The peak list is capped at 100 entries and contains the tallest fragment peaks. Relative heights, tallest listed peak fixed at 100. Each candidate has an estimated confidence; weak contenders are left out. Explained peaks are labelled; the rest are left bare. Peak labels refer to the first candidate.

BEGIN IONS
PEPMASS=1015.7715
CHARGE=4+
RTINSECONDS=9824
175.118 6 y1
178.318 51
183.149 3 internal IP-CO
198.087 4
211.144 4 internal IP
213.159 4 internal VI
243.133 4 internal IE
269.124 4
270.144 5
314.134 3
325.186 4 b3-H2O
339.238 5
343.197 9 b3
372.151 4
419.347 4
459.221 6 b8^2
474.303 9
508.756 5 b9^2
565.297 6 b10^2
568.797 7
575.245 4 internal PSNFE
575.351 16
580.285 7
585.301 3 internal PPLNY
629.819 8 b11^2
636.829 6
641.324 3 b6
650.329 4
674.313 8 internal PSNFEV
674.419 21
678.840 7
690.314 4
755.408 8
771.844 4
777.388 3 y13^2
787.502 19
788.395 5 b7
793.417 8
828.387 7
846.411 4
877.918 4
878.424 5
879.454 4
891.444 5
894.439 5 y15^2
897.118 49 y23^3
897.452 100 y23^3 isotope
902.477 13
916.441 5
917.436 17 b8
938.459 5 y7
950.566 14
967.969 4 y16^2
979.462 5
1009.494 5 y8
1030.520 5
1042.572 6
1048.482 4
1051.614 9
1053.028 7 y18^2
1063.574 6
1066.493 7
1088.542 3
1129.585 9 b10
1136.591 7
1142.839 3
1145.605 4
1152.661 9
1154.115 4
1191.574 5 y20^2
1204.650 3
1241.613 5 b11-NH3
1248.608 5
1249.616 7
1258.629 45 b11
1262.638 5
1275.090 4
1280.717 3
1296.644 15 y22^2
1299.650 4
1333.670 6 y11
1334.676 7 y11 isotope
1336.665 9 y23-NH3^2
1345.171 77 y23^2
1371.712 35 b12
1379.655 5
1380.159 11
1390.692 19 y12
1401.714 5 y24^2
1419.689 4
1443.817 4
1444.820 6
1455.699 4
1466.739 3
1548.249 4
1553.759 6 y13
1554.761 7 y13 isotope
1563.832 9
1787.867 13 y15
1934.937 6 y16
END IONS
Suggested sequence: KDVPSNFEVIEIPPLNYAVFPHYGPVQALEQTYER 98%
Chemical formula: C189H279N45O55
Mass error: +3.7 ppm
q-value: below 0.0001
Residues the ladder does not order: K1-V3, P4-N6, P14-L15, N16-Y17, A18-V19, P21-H22, P25-Q27, L29-E34
Further peaks fit a co-eluting peptide: WLHGNEELSPESYLVFEPLKEPGEGATTYLVTSVLR (4+, m/z 1016.02): y4 474.303, y5 575.351, y6 674.419, y7 787.502, y8 950.566, b8 979.462, y9 1051.614, b9 1066.493, y10 1152.661, y12 1280.717, y15 1563.832

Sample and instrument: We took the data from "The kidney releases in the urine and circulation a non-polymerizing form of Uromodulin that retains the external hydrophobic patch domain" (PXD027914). Experimental condition: organism: Homo sapiens; method: Orbitrap Fusion Lumos, trypsin digest, EThcD. For digestion, trypsin was used. The technique used to fragment the peptides was HCD.